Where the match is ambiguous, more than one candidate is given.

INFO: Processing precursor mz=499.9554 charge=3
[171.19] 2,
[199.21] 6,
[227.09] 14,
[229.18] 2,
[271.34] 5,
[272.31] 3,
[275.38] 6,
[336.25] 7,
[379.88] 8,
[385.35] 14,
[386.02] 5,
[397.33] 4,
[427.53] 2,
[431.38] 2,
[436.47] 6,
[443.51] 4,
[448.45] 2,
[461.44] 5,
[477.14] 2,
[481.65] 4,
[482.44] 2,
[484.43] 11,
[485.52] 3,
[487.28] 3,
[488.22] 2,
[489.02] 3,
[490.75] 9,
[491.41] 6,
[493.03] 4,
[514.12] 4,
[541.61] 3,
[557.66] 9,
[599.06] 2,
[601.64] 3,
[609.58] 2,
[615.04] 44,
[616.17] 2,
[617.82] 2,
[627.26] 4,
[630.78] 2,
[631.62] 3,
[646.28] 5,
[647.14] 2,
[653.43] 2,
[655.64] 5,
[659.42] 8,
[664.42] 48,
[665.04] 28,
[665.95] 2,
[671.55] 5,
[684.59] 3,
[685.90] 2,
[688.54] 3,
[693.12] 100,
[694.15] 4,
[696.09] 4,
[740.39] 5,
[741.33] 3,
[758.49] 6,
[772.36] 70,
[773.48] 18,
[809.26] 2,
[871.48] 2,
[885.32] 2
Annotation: {"171.19": "b2", "275.38": "y2", "379.88": "y7++", "385.35": "b4", "436.47": "y8++", "461.44": "y4", "493.03": "y9++", "557.66": "y10++", "615.04": "y11++", "664.42": "y12++", "671.55": "y6", "693.12": "y13++", "758.49": "y7"}
Proposed sequence: LGVDEILSPLADKK, 0.99
Modified residues: none
Bonds covered: 10 of 13
Precursor neutral mass: 1496.844 Da
Order not fixed by the main ion series: P9-L10, A11-D12

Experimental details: Species in the dataset: Bathymodiolus thermophilus and Bathymodiolus azoricus. Recorded for this sample: material: gill tissue. The protease used was trypsin. Fragment tolerance: 0.5 m/z.